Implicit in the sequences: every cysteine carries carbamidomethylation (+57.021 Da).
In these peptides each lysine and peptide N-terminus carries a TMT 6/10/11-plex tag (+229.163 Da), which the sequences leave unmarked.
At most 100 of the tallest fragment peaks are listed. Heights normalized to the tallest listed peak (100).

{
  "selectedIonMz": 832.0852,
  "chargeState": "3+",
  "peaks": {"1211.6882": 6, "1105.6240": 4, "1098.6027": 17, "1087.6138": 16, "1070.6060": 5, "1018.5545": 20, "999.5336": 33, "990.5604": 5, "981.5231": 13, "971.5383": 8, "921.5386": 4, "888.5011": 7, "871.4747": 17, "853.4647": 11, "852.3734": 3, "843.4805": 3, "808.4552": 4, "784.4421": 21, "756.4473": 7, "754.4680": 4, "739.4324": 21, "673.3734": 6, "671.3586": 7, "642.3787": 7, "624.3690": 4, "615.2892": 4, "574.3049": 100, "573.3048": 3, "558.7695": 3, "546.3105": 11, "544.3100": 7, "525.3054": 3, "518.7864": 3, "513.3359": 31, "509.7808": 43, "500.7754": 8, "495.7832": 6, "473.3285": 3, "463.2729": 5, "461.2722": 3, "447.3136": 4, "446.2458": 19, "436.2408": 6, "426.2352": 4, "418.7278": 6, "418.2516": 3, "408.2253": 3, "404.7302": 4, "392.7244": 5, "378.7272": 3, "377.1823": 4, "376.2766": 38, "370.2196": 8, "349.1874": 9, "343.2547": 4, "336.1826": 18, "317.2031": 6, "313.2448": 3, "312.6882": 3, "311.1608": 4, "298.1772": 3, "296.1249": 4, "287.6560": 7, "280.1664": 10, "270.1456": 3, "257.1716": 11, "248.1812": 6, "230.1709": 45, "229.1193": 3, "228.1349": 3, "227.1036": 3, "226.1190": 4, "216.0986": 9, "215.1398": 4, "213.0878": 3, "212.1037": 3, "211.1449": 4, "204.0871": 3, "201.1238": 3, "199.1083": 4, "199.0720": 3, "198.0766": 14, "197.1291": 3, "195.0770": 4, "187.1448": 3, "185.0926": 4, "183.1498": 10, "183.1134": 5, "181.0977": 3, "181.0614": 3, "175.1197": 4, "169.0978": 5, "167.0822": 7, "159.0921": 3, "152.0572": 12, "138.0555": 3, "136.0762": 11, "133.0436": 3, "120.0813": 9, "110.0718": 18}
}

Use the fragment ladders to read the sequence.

The precursor's neutral mass is 2493.234 Da, given m/z 832.0852 and charge 3+.

y series, C-terminal end first, starting from the mass of water plus a proton (19.018):
y1 376.2766: +357.2588 = K(+229.16)
y2 513.3359: +137.0593 = H
y3 642.3787: +129.0428 = E
y4 739.4324: +97.0537 = P
From the last y ion up to MH+: 1754.81 = an unassigned stretch

Take a proton (1.007) as the start and read the b series from the N-terminus:
b1 317.2031: +316.1958 = S with the terminal +229.16
b2 446.2458: +129.0427 = E
b3 574.3049: +128.0591 = Q
b4 671.3586: +97.0537 = P
b5 784.4421: +113.0835 = L/I
b6 871.4747: +87.0326 = S
b7 999.5336: +128.0589 = Q
b8 1098.6027: +99.0691 = V
b9 1211.6882: +113.0855 = L/I

From b 1211.6882, y 739.4324 and the neutral mass: 544.13 = an unassigned stretch

Sequence with mass gaps: SEQPLSQVL<gap 544.13>PEHK. Any L could be I.

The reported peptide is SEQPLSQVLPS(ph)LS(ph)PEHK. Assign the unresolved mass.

The gap of 544.13 is PS(ph)LS(ph), calculated 544.134.
The whole peptide comes to 2493.232 Da, against 2493.234 measured.

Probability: 0.99
Fragment annotation: 110.0718 is H immonium, 183.1134 is int LS-18, 183.1498 is int PL-28, 199.1083 is int PE-28, 201.1238 is int LS, 211.1449 is int PL, 216.0986 is int SQ, 226.1190 is int QP, 227.1036 is int PE, 228.1349 is int QV, 230.1709 is cleaved tag, 257.1716 is y2^2, 280.1664 is int PLS-18, 298.1772 is int PLS, 312.6882 is y3-18^2, 317.2031 is b1, 370.2196 is y4^2, 376.2766 is y1, 404.7302 is y5-98^2, 418.2516 is a2, 426.2352 is int QPLS, 446.2458 is b2, 461.2722 is y6-98^2, 513.3359 is y2, 525.3054 is int PLSQV, 546.3105 is a3, 574.3049 is b3, 624.3690 is y3-18, 642.3787 is y3, 671.3586 is b4, 739.4324 is y4, 756.4473 is a5, 784.4421 is b5, 808.4552 is y5-98, 843.4805 is a6, 853.4647 is b6-18, 871.4747 is b6, 921.5386 is y6-98, 971.5383 is a7, 981.5231 is b7-18, 999.5336 is b7, 1070.6060 is a8, 1098.6027 is b8, 1211.6882 is b9